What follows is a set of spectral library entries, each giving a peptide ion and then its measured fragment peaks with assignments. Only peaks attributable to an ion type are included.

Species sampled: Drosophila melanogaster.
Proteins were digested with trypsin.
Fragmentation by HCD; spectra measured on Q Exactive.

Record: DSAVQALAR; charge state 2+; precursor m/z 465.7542
72.081(6864) [V immonium]
84.045(7554) [Q-NH3 immonium]
86.097(10000) [L/I immonium]
88.040(2901) [a1+]
175.071(2190) [a2+]
175.119(4120) [y1+]
185.056(5516) [b2-H2O+]
256.092(7678) [b3-H2O+]
274.103(2337) [b3+]
430.276(3601) [y4+]
558.337(6523) [y5+]
657.405(2721) [y6+]
Probability correct: 99%

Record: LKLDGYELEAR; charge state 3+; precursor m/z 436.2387
102.055(3918) [E immonium]
136.076(10000) [Y immonium]
158.092(1956) [y1-NH3+]
175.119(5005) [y1+]
193.097(1627) [int(GY-CO)]
215.139(954) [int(EL-CO)]
221.092(1584) [int(GY)]
242.186(809) [b2+]
243.133(790) [int(EL)]
246.156(8828) [y2+]
357.184(1136) [y3-H2O+]
375.198(7178) [y3+]
488.282(7412) [y4+]
599.314(2622) [y5-H2O+]
617.324(2927) [y5+]
690.383(1056) [b6+]
819.420(759) [b7+]
Probability correct: 98%

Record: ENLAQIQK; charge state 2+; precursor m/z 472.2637
84.045(3452) [E-H2O immonium]
84.081(3550) [K-NH3 immonium]
86.097(10000) [L/I immonium]
101.071(1163) [Q immonium]
102.055(1815) [a1+]
129.102(3311) [y1-H2O+]
130.086(2007) [y1-NH3+]
147.113(3784) [y1+]
200.102(1036) [int(AQ)]
226.081(1678) [b2-H2O+]
242.149(789) [int(QI)]
244.092(1492) [b2+]
257.160(751) [y2-H2O+]
258.144(1970) [y2-NH3+]
275.170(1381) [y2+]
313.186(1014) [int(LAQ)]
339.164(1465) [b3-H2O+]
388.255(1372) [y3+]
499.287(1003) [y4-NH3+]
516.314(1042) [y4+]
587.349(2123) [y5+]
Probability correct: 99%

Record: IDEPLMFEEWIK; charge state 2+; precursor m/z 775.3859
130.086(1053) [y1-NH3+]
147.113(1843) [y1+]
159.091(1007) [W immonium]
183.149(5181) [int(PL-CO)]
201.123(4353) [a2+]
211.144(4150) [int(PL)]
227.102(859) [int(EP)]
229.118(10000) [b2+]
245.076(2668) [int(DE)]
260.196(1548) [y2+]
277.118(959) [int(FE)]
342.130(1393) [int(DEP)]
342.185(1526) [int(PLM)]
358.160(1553) [b3+]
406.160(2255) [int(FEE)]
445.173(994) [int(EEW)]
446.275(3066) [y3+]
455.212(1276) [b4+]
537.199(1102) [int(MFEE)]
575.318(2705) [y4+]
592.238(1420) [int(FEEW)]
596.807(1967) [y9++]
618.294(1189) [int(PLMFE)]
704.360(3269) [y5+]
747.336(2184) [int(PLMFEE)]
851.428(7271) [y6+]
982.470(7305) [y7+]
1095.551(3420) [y8+]
1192.606(7085) [y9+]
1321.652(968) [y10+]
1436.675(1368) [y11+]
Probability correct: 99%

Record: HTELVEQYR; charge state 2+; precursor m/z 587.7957
84.045(434) [E-H2O immonium]
86.097(1698) [L/I immonium]
101.071(270) [Q immonium]
110.071(10000) [H immonium]
136.076(681) [Y immonium]
158.092(359) [y1-NH3+]
175.119(1125) [y1+]
211.119(511) [a2+]
239.114(1935) [b2+]
321.155(308) [y2-NH3+]
466.241(475) [y3+]
578.790(2255) [precursor-H2O++]
595.283(670) [y4+]
694.353(718) [y5+]
807.432(1229) [y6+]
936.479(2026) [y7+]
1037.527(1962) [y8+]
Probability correct: 99%